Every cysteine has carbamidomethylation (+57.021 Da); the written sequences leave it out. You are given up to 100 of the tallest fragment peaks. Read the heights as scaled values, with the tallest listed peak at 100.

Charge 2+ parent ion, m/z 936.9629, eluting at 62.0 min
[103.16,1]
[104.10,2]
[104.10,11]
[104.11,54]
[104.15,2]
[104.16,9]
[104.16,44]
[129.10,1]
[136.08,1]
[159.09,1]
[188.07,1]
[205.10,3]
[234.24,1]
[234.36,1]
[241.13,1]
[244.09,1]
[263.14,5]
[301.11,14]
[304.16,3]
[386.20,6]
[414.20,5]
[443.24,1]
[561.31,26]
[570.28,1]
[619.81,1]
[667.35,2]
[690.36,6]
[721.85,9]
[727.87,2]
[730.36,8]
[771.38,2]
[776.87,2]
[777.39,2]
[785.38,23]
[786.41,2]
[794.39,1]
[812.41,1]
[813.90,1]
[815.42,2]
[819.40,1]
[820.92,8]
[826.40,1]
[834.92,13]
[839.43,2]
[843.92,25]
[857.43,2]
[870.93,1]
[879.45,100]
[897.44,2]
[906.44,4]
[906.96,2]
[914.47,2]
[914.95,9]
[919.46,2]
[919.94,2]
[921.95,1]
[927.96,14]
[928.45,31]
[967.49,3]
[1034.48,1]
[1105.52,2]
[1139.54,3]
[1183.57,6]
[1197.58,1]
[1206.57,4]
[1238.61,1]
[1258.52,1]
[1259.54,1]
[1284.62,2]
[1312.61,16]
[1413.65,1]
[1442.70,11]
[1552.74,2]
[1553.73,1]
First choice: DAGGIPRTAQSEETRVW - 99%
Modified residues: none; Monoisotopic mass: 1871.9126 Da; Error: -0.7 ppm; Protein match: Calcium/calmodulin-dependent protein kinase type II subunit alpha (CAMK2A, Q9UQM7); Measured neutral mass: 1871.911 Da
Explained peaks: {"y16^2": 879.45, "prec-NH3^2": 928.45, "y4": 561.31, "y15^2": 843.92, "b15^2": 785.38, "b13": 1312.61, "b4": 301.11, "prec-H2O^2": 927.96, "b16^2": 834.92, "y12-NH3": 1442.70, "y12-NH3^2": 721.85, "y12^2": 730.36, "y5": 690.36, "a5": 386.20, "b12": 1183.57, "b5": 414.20, "y7": 906.44, "y10": 1206.57, "y2": 304.16, "y1": 205.10, "b10": 967.49, "y9": 1105.52, "b15-NH3": 1552.74, "b7": 667.35, "a13": 1284.62, "b15-NH3^2": 776.87, "b9": 839.43, "y14^2": 815.42, "y8": 1034.48, "imm. W": 159.09, "y16-NH3^2": 870.93, "y3-NH3": 443.24, "b16-NH3^2": 826.40, "b3": 244.09, "b14": 1413.65, "y6": 819.40}

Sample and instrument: Organism of origin: Homo sapiens. Experimental condition: material: prefrontal cortex, sarkosyl-insoluble filament extract; clinical group: FTLD-TDP type C; extract: sarkosyl-insoluble, chymotrypsin digest; fraction: 2. Digestion: chymotrypsin. Run on Q Exactive Plus, fragmented with HCD.